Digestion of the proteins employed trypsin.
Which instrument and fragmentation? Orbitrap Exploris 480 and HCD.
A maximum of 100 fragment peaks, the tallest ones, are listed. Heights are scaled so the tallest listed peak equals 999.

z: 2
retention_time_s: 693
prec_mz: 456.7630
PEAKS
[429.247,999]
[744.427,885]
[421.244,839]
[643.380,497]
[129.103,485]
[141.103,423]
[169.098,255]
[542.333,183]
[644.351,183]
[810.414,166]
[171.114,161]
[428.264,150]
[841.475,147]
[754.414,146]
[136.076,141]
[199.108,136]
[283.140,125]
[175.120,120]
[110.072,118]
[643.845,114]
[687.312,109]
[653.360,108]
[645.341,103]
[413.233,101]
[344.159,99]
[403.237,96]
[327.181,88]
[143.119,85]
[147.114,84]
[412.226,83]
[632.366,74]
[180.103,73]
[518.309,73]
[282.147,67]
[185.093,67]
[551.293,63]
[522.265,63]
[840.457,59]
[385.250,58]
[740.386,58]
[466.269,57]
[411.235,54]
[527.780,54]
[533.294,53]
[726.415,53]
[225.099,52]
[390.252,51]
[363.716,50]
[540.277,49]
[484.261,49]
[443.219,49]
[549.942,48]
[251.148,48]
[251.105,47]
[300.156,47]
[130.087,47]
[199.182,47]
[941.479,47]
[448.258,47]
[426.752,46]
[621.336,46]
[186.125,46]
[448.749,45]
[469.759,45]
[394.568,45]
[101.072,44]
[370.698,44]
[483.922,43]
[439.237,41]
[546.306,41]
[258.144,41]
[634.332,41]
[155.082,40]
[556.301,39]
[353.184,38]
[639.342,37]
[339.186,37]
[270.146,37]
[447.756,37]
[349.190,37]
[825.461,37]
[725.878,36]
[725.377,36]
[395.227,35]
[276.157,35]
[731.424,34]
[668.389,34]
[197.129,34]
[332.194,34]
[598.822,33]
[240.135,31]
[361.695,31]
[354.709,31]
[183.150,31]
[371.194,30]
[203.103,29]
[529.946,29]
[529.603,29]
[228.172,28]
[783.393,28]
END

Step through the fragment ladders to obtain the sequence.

Precursor at m/z 456.7630 and 2+, hence neutral mass 911.511 Da.

Here is the y series, read from the C-terminus and starting from water plus a proton (19.018):
y1 147.114: +128.096 = K
y3 332.194: +185.080 = a mass that would fit A + N, or G + Q
y4 429.247: +97.053 = P
y5 542.333: +113.086 = L/I
y6 643.380: +101.047 = T
y7 744.427: +101.047 = T
y8 841.475: +97.048 = P
MH+ exceeds the last y ion by 71.04, corresponding to A

b fragments, read from the N-terminus, starting with one proton (1.007):
b2 169.098: +168.091 = a mass that would fit A + P
b3 270.146: +101.048 = T
b4 371.194: +101.048 = T

What the steps support is APTTLP{185.080}K; they leave the rest open. Read L as L or I.

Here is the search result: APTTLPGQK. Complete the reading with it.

185.080: GQ, 185.080 by calculation
Peptide mass: 911.508 Da (calculated).

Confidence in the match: 99%
Ions assigned:
- y_4, 429.247
- y_7, 744.427
- y_8 2+, 421.244
- y_6, 643.380
- y_1-H2O, 129.103
- a_2, 141.103
- b_2, 169.098
- y_5, 542.333
- int(PT-CO), 171.114
- y_8, 841.475
- int(PT), 199.108
- int(PGQ), 283.140
- y_1, 147.114
- int(PTT-H2O), 282.147
- int(TT-H2O), 185.093
- b_5-H2O, 466.269
- y_4-H2O, 411.235
- y_7-H2O, 726.415
- y_7-H2O 2+, 363.716
- int(PTT), 300.156
- y_1-NH3, 130.087
- imm(Q), 101.072
- y_2-NH3, 258.144
- int(PG), 155.082
- b_4-H2O, 353.184
- b_3, 270.146
- precursor-H2O 2+, 447.756
- y_3, 332.194
- b_4, 371.194
- int(TT), 203.103